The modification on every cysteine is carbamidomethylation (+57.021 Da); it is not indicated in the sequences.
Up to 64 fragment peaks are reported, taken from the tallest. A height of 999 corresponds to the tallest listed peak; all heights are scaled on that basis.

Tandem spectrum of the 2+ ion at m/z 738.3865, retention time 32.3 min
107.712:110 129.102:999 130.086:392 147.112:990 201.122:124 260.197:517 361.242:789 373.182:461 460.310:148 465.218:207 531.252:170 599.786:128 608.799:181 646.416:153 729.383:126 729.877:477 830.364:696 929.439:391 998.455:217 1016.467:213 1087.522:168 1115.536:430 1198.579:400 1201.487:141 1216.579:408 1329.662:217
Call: RTDGTPSDVSVTLK (prob. 99%)
PTMs: none
Calculated mass: 1474.7627 Da
Precursor mass error: -2.9 ppm
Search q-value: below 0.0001
Taxon: Nasonia vitripennis
Precursor neutral mass: 1474.758 Da
Ions assigned: y1-H2O (129.102) | y1-NH3 (130.086) | y1 (147.112) | internal-VT (201.122) | y2 (260.197) | y3 (361.242) | b3 (373.182) | y4 (460.310) | b9²⁺ (465.218) | b5 (531.252) | b12-H2O²⁺ (599.786) | b12²⁺ (608.799) | y6 (646.416) | prec-H2O²⁺ (729.383) | prec-NH3²⁺ (729.877) | b8 (830.364) | b9 (929.439) | b10-H2O (998.455) | b10 (1016.467) | b11 (1115.536) | b12-H2O (1198.579) | b12 (1216.579) | b13 (1329.662)

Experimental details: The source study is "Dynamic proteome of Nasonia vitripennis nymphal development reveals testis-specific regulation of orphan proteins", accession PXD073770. Source organism: Nasonia vitripennis. Protease: trypsin. Tandem mass spectra were obtained on Q Exactive HF.